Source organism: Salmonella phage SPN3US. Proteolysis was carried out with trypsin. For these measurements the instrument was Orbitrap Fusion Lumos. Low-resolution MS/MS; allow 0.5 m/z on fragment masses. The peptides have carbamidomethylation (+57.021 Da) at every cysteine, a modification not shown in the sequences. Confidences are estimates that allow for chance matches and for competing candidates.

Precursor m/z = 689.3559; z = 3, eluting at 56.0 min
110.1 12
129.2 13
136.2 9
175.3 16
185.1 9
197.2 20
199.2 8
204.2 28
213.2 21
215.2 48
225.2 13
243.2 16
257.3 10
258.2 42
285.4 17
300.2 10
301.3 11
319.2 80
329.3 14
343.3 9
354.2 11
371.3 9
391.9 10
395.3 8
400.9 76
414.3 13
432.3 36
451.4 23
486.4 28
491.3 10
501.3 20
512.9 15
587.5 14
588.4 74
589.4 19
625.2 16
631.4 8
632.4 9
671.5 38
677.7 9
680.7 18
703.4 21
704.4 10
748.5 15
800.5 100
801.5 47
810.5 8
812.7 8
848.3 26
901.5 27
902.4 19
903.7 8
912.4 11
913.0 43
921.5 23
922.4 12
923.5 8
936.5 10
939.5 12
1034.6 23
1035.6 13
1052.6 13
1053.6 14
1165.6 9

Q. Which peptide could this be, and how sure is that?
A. ELEAQRPDLITPDSPTQR
Confidence: 99%
Not ruled out: none in contention

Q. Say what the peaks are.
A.
mz,ion
800.5,y7
400.9,y7++
588.4,y5
215.2,a2
801.5,y7 isotope
901.5,y8
848.3,y15++
451.4,y8++
1034.6,b9-H2O
921.5,b8-H2O
703.4,y6
501.3,y4
902.4,y8 isotope
589.4,y5 isotope
175.3,y1
243.2,b2
748.5,y13++
1035.6,b9-H2O isotope
1052.6,b9
225.2,b2-H2O
939.5,b8
912.4,y16++
354.2,b3-H2O
704.4,y6 isotope
1165.6,b10
903.7,y16-H2O++
812.7,y14++

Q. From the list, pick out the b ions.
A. b2, b8, b9 and b10.

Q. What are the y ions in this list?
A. y1, y4, y5, y6, y7, y8, y13, y14, y15 and y16.